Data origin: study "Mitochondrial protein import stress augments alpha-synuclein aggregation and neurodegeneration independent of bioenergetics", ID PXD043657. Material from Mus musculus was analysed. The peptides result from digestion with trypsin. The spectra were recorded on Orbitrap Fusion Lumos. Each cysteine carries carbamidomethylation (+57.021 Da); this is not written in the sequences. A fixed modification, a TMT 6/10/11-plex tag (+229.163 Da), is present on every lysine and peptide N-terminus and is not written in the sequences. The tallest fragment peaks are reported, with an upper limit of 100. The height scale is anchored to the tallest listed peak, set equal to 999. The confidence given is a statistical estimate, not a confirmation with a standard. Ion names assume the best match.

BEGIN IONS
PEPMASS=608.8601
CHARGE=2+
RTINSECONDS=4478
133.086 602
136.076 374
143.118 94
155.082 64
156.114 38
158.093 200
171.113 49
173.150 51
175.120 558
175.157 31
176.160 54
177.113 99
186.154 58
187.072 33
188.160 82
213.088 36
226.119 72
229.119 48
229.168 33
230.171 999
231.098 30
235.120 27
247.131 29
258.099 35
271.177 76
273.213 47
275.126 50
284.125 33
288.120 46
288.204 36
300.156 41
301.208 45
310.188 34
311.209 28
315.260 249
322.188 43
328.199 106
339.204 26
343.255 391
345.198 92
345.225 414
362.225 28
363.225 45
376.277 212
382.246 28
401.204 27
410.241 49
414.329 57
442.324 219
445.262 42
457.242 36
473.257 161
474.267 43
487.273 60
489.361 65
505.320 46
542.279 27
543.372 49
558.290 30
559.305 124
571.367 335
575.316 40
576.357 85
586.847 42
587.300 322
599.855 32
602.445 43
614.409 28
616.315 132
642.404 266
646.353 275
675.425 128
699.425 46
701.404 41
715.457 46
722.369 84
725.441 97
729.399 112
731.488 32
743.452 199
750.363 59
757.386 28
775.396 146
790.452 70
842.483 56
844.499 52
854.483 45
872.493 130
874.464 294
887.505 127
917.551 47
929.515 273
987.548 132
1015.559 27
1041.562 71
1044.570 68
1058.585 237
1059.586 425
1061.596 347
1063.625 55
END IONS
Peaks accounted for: y1 (175.120), y2 (288.204), y3 (345.225), y4 (474.267), y5 (575.316), y6 (646.353), y7 (775.396), y8 (874.464), b1 (343.255), b2 (442.324), b3 (571.367), b4 (642.404), b5 (743.452), b6 (872.493), b7 (929.515), y1-17 (158.093), y2-17 (271.177), y3-17 (328.199), y4-17 (457.242), y5-17 (558.290), y7-18 (757.386), b5-18 (725.441), b6-18 (854.483), a1 (315.260), a2 (414.329), a3 (543.372), a4 (614.409), a5 (715.457), a6 (844.499), prec-18^2 (599.855), internal TEG (288.120), internal VEA (300.156), internal VEAT (401.204), intact tag (230.171)
Shortlist:
#1 LVEATEGLR: 99%
Mods: only the fixed ones
Calculated mass: 1215.7026 Da
Error: +2.5 ppm
Intensity explained: 49%
Backbone bonds with an ion: 8 of 8
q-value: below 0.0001
Protein match: Laminin subunit beta-2 (Lamb2, Q61292)
Protein positions: 1259-1267
Probable second peptide in the scan: AGEELLK [z=2] - y1 (376.277), b3 (487.273), y2 (489.361), y3 (602.445), b4 (616.315), b5 (729.399), y4 (731.488), b6 (842.483), y6 (917.551)